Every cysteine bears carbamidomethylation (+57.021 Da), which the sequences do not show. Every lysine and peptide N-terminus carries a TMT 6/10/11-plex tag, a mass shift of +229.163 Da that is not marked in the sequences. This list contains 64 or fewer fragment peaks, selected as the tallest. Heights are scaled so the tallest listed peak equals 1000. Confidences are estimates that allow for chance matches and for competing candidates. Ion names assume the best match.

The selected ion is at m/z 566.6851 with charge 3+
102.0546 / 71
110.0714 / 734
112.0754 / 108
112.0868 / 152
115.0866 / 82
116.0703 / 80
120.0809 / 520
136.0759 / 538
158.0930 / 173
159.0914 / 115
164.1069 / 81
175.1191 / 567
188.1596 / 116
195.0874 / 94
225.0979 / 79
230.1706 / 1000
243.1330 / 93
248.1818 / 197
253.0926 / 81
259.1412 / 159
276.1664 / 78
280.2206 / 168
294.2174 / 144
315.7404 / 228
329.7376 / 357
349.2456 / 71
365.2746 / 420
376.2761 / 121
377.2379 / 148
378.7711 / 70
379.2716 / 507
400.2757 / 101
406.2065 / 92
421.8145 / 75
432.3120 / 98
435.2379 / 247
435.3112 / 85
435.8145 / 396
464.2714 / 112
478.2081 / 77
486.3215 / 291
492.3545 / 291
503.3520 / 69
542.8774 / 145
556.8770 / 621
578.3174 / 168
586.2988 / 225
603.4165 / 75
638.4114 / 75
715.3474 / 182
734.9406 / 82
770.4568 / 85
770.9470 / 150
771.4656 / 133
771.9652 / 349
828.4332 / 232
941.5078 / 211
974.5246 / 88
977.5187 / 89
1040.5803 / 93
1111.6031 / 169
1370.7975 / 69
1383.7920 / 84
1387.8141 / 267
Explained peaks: 175.1191 [y1]; 276.1664 [y2]; 586.2988 [y4]; 715.3474 [y5]; 828.4332 [y6]; 941.5078 [y7]; 1040.5803 [y8]; 1111.6031 [y9]; 294.2174 [b1 2+]; 329.7376 [b2 2+]; 379.2716 [b3 2+]; 435.8145 [b4 2+]; 492.3545 [b5 2+]; 556.8770 [b6 2+]; 638.4114 [b7 2+]; 158.0930 [y1-NH3]; 259.1412 [y2-NH3]; 406.2065 [y3-NH3]; 243.1330 [internal LE]; 102.0546 [E immonium]; 112.0868 [R-NH3 immonium]; 120.0809 [F immonium]; 136.0759 [Y immonium]; 230.1706 [intact tag]
First choice: KAVILEYFTR - 99%
Theoretical neutral mass: 1697.0282 Da
Precursor error: +3.1 ppm
Cleavages seen: 9 of 9
Protein match: Ribonuclease P protein subunit p29 (Pop4, Q9CR08)
Location: 54-63
Taxon: Mus musculus
Order taken from the database: none

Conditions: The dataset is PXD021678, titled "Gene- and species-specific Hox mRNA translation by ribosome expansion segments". The biological source of the sample is Mus musculus. The sample: strain: C3H/10T1/2; material: cell lysate; extract: 4xS1m aptamer RNA pulldown, RNase A eluate. Digestion enzyme: trypsin. Mass spectrometer: LTQ Orbitrap Elite. Fragmentation method: HCD.